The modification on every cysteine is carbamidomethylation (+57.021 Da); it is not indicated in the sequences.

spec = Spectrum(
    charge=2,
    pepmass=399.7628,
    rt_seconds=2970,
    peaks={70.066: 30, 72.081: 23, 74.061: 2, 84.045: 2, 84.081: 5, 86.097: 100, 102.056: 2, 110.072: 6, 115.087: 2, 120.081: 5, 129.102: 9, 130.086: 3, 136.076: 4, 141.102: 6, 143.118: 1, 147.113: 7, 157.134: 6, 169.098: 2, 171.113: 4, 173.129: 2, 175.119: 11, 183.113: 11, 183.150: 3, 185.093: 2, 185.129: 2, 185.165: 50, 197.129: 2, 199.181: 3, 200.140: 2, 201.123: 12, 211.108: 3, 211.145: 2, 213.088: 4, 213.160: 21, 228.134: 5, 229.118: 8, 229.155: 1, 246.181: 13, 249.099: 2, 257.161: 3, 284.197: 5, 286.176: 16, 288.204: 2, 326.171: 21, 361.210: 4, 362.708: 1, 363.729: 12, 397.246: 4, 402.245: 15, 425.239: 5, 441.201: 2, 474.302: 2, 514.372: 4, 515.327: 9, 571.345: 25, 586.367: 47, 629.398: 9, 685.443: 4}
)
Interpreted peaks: y1 = 175.119, y4 = 402.245, y5 = 515.327, y6 = 586.367, y7 = 685.443, b2 = 213.160, b3 = 284.197, y2-NH3 = 257.161, a2 = 185.165, internal VA-CO = 143.118, internal AL-CO = 157.134, internal VA = 171.113, internal AL = 185.129, internal GAV = 228.134, imm(V) = 72.081, imm(L/I) = 86.097
Proposed peptide: LVALGAVR, confident, 98%
Chemical formula: C36H67N11O9
Mass error: -1.6 ppm
Intensity explained: 54%
Backbone bonds with an ion: 5 of 7

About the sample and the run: This one is from Methylocystis hydrogenophila. Sample details: strain: SC2; material: cells. The digesting enzyme was trypsin. The mass spectrometer was Q Exactive.